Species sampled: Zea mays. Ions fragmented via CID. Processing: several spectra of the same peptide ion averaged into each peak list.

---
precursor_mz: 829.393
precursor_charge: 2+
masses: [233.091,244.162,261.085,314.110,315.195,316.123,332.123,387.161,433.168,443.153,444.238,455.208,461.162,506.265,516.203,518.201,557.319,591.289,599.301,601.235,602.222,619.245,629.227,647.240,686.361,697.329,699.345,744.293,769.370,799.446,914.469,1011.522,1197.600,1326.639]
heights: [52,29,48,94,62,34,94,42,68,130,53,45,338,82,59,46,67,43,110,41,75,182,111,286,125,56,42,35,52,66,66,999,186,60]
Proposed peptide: EMAEWPDIEIEAPK [high, 99%]
Theoretical neutral mass: 1656.7705 Da; Explained intensity: 93%
Ions assigned: 233.091 is a2, 244.162 is y2, 261.085 is b2, 314.110 is b3-H2O, 315.195 is y3, 316.123 is EW internal, 332.123 is b3, 387.161 is AEW internal, 433.168 is a4, 443.153 is b4-H2O, 444.238 is y4, 455.208 is PDIE internal, 461.162 is b4, 506.265 is y9^2+, 518.201 is MAEW internal, 557.319 is y5, 599.301 is y10^2+, 619.245 is a5, 629.227 is b5-H2O, 647.240 is b5, 686.361 is y6, 697.329 is PDIEIE internal, 699.345 is y12^2+, 744.293 is b6, 799.446 is y7, 914.469 is y8, 1011.522 is y9, 1197.600 is y10, 1326.639 is y11